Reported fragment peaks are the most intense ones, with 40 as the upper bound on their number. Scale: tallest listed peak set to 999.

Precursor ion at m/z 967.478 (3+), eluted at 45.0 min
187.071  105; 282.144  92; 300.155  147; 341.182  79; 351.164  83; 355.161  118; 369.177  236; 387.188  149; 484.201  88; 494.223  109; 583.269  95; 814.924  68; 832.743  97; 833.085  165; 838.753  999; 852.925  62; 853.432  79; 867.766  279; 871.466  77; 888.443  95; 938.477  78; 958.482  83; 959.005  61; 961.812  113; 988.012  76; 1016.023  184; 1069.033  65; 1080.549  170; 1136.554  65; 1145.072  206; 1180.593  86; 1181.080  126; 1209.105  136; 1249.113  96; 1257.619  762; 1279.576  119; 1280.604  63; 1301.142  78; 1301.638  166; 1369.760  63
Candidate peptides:
#1 EGLSPGAEEVGVAALQLPRAYNHYSQGS	0.90
Share of listed intensity explained: 60% | Bond coverage: 11 of 27
Peak annotations: 1257.619 y24++, 867.766 y25+++, 369.177 b4-H2O, 1145.072 y21++, 1016.023 y19++, 1080.549 y20++, 1301.638 y25++ isotope, 387.188 b4, 300.155 b3, 1209.105 y23++, 1279.576 y11, 355.161 internal-PGAE, 187.071 b2, 1249.113 y24-NH3++, 583.269 internal-PGAEEV, 888.443 y16++, 282.144 b3-H2O, 484.201 internal-PGAEE, 1180.593 b23++, 853.432 y15++ isotope, 1301.142 y25++, 1136.554 y21-NH3++, 852.925 y15++

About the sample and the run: The sample: run type: standard. The experiment used HCD for fragmentation. Sample: chemically synthesised peptides.